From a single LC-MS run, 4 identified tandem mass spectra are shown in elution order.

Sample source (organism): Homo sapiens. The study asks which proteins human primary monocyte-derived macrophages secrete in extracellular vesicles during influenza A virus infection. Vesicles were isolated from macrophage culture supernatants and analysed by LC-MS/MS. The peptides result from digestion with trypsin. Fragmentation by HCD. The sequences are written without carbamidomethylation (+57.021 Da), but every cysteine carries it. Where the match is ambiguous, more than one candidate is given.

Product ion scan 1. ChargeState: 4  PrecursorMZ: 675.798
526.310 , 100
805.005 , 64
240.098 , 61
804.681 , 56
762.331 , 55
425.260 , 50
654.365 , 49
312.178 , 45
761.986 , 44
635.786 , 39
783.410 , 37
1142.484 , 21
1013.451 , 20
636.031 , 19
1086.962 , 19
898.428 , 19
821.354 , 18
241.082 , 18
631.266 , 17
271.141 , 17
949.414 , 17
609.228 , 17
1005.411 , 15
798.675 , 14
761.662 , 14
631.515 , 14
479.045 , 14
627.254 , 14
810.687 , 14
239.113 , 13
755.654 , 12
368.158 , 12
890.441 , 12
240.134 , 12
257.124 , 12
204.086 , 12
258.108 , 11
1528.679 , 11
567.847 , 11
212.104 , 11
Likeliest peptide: AAQQQEEQEEKEEEDDEQTLHR selected as M+1 - fairly high, 90%
Cleavages seen: 10 of 21; Protein: Immunoglobulin-binding protein 1 (IGBP1, P78318); Precursor neutral mass: 2699.163 Da (M+1 peak); Order not shown by the fragments: A1-Q3, E6-E10, K11-E14, H21-R22
Assigned peaks:
- y2 +HR, 312.18
- y3 +L, 425.26
- y4 +T, 526.31
- y5 +Q, 654.37
- y6 +E, 783.41
- y7 +D, 898.43
- y8 +D, 1013.45
- y12, 1528.68
- y17++, 1086.96
- b3 +AAQ, 271.14
- y15-NH3++, 949.41
- y18-NH3++, 1142.48

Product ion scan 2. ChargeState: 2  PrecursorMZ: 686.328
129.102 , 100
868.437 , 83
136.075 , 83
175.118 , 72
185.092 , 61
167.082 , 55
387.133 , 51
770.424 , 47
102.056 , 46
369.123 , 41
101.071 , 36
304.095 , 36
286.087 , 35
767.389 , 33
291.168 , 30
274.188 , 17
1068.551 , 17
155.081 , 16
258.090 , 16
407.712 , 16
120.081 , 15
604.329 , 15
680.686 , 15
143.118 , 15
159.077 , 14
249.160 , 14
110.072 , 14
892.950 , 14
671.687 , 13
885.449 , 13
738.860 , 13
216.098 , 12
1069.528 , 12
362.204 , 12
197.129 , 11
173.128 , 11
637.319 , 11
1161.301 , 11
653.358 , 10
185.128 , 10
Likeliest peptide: [Carbamyl]-EMTVTYIEASGK - high, 99%
Cleavages seen: 6 of 11; Protein: Tartrate-resistant acid phosphatase type 5 (ACP5, P13686); Precursor neutral mass: 1370.641 Da; Order not shown by the fragments: E1-M2, T3-V4, I7-E8, S10-K12
Assigned peaks:
- y3 +SGK, 291.17
- y4 +A, 362.20
- y6 +IE, 604.33
- y7 +Y, 767.39
- y8 +T, 868.44
- y10 +TV, 1068.55
- b2 +[Carbamyl]-EM, 304.10
- y1-H2O, 129.10
- b2-H2O, 286.09
- b3-H2O, 387.13
- int. ASG, 216.10
- imm(E), 102.06
- imm(Y), 136.08

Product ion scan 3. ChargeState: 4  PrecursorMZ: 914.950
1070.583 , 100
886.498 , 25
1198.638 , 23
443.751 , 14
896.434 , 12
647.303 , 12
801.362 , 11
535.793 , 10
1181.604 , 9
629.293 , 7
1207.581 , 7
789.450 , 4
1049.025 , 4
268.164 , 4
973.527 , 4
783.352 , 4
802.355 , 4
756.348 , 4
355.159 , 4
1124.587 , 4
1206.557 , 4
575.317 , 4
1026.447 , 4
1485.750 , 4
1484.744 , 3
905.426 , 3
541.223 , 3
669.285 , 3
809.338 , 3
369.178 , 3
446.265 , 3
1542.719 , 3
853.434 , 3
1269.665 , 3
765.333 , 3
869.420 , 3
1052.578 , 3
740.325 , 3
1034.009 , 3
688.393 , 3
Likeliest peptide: EGSLGDELLPLGYSEPEQQEGASAGAPSPTLELASR selected as M+1 - fairly high, 90%
Cleavages seen: 13 of 35; Protein: BTB/POZ domain-containing protein KCTD12 (KCTD12, Q96CX2); Precursor neutral mass: 3655.771 Da (M+1 peak); Order not shown by the fragments: E1-L8, L9-L11, Y13-E20, G21-S23, G25-A26, L33-R36
Assigned peaks:
- y4, 446.27
- y5 +E, 575.32
- y6 +L, 688.39
- y7 +T, 789.45
- y8 +P, 886.50
- y8++, 443.75
- y9 +S, 973.53
- y10 +P, 1070.58
- y10++, 535.79
- y12 +GA, 1198.64
- y13 +A, 1269.67
- y16 +GAS, 1484.74
- b8, 801.36
- b11 +LPL, 1124.59
- b12 +G, 1181.60
- y10-H2O, 1052.58
- b4-H2O, 369.18
- b6-H2O, 541.22
- b8-H2O, 783.35
- b9-H2O, 896.43
- b15-H2O, 1542.72
- int. PLG, 268.16
- int. PEQ, 355.16
- int. PLGYSE, 647.30
- int. PEQQEG, 669.29
- y16 13C, 1485.75

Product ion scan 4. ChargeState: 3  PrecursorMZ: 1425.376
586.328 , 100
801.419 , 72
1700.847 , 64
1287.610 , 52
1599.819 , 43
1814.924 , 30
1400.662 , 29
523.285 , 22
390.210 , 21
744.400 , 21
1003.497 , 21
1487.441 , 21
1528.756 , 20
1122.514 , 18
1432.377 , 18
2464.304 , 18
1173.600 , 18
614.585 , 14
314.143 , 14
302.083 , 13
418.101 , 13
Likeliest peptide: QGQIIYNWQGAQSTQDEVAASAILTAQLDEELGGTPVQSR selected as M+1 - fairly high, 85%
Cleavages seen: 9 of 39; Protein: Gelsolin (GSN, P06396); Precursor neutral mass: 4273.106 Da (M+1 peak); Order not shown by the fragments: Q1-Q3, I4-W8, Q9-L24, T25-A26, Q27-L28, D29-L32, G34-T35, P36-V37, Q38-R40
Assigned peaks:
- y3 +QSR, 390.21
- y5 +PV, 586.33
- y7 +GT, 744.40
- y8 +G, 801.42
- y12, 1287.61
- y14 +QL, 1528.76
- y16 +TA, 1700.85
- b3 +QGQ, 314.14
- b8, 1003.50
- b5-NH3, 523.29